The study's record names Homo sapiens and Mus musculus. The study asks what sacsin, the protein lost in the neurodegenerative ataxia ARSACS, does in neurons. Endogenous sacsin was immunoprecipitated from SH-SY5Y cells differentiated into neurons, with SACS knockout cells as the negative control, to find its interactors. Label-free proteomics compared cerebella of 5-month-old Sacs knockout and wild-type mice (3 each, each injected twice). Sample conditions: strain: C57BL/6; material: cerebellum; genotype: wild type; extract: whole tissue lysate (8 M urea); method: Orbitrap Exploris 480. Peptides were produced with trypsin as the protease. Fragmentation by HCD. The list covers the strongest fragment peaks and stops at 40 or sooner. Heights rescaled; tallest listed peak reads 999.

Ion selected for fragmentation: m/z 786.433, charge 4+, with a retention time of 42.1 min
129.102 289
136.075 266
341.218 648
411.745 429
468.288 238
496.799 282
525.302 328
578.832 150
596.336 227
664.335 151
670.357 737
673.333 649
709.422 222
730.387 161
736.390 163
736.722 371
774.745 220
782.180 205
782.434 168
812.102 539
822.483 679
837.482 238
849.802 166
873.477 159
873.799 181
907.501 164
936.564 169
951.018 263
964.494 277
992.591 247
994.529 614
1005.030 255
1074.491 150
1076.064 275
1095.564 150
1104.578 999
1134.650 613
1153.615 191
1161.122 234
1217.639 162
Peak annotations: 341.218 [y3]; 525.302 [y5]; 596.336 [y6]; 709.422 [y7]; 837.482 [y8]; 936.564 [y9]; 1134.650 [y11]; 907.501 [y17++]; 951.018 [y18++]; 994.529 [y19++]; 1076.064 [y20++]; 1104.578 [y21++]; 736.722 [y21+++]; 1161.122 [y22++]; 822.483 [b7]; 411.745 [b7++]; 468.288 [b8++]; 992.591 [b9]; 496.799 [b9++]; 1005.030 [b18++]; 670.357 [b18+++]; 736.390 [b20+++]; 1153.615 [b21++]; 1217.639 [b22++]; 812.102 [b22+++]; 849.802 [b23+++]; 873.477 [b24+++]; 129.102 [y1-H2O]; 1095.564 [b20-NH3++]; 782.180 [precursor-NH3++++]; 136.075 [Imm-Y]; 782.434 [precursor-NH3++++ isotope]
Putative peptide: KRPTPLEIGYSSSHLRADPTVQLAPSPPK (0.90)
Modified residues: none
Theoretical neutral mass: 3141.6935 Da
Share of listed intensity explained: 85%
Cleavages seen: 13 of 28
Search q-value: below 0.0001
Protein: Protein piccolo (Pclo, Q9QYX7)
Protein positions: 3520-3548
Order taken from the database: K1-E7, S13-D18, P19-T20, P25-S26, P27-K29